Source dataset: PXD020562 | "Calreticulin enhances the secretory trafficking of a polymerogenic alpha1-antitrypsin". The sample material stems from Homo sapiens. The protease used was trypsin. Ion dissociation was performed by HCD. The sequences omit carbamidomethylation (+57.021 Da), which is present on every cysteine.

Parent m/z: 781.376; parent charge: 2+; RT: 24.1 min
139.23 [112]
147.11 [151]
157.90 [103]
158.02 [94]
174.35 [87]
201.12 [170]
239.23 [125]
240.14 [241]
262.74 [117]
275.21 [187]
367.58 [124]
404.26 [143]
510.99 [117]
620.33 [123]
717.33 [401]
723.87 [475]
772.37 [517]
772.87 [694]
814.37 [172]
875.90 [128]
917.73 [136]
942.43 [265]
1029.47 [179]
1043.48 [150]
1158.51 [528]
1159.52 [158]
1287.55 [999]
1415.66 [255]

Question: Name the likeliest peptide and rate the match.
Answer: DLQGRDEQSEEKK 99%

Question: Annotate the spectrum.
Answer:
y1	147.11
a2	201.12
y2	275.21
y3	404.26
y5	620.33
y12^2+	723.87
precursor-H2O^2+	772.37
precursor-NH3^2+	772.87
b7	814.37
b8	942.43
b9	1029.47
b10	1158.51
b11	1287.55
b12	1415.66

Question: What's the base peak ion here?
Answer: Peak m/z 1287.55 -> b11: the first 11 residues (DLQGRDEQSEE), charge 1+.

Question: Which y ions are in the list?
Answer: y1, y2, y3, y5 and y12.

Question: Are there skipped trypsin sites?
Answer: 2 missed: after R5 and K12.